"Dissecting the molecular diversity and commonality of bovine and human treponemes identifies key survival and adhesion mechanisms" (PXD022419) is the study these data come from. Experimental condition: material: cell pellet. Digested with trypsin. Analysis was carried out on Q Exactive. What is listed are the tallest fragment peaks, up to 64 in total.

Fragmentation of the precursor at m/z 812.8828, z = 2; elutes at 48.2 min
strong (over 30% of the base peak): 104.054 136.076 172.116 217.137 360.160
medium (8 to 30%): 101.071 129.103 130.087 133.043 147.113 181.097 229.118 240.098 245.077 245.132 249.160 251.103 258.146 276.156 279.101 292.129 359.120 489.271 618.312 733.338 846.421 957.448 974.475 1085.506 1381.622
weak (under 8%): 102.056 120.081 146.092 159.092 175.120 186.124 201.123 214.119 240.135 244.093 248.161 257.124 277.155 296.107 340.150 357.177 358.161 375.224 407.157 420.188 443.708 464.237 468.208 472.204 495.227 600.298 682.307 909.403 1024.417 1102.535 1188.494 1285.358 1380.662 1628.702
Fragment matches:
ion	m/z
a2	217.137
Imm-Y	136.076
Imm-M	104.054
b3	360.160
b2	245.132
y1-H2O	129.103
y7	846.421
y6	733.338
y1	147.113
y5	618.312
y2-H2O	258.146
y4	489.271
y2	276.156
internal DEN	359.120
y8-NH3	957.448
Imm-Q	101.071
y1-NH3	130.087
internal LD	229.118
internal YQ	292.129
y9-NH3	1085.506
y8	974.475
internal DE	245.077
y3	375.224
internal DYQ	407.157
internal QQ	257.124
y11-NH3++	682.307
y5-H2O	600.298
internal NV-CO	186.124
internal EN	244.093
internal LDE	358.161
internal LD-CO	201.123
y9	1102.535
internal LDE-H2O	340.150
internal LDEN	472.204
internal YQQ	420.188
Imm-E	102.056
internal NV	214.119
internal QLD	357.177
Proposed sequence: MLDYQQLDENVEK (very strong, 99%)
Modifications: none
Chemical formula: C69H109N17O26S
Calculated monoisotopic mass: 1623.7450 Da
Error: +3.7 ppm
Bonds covered: 11 of 12
Protein match: Tyrosine--tRNA ligase (tyrS, A0AA87NVM3)
Position in protein: 105-117
Precursor neutral mass: 1623.751 Da
Residues whose order the peaks leave open: M1-L2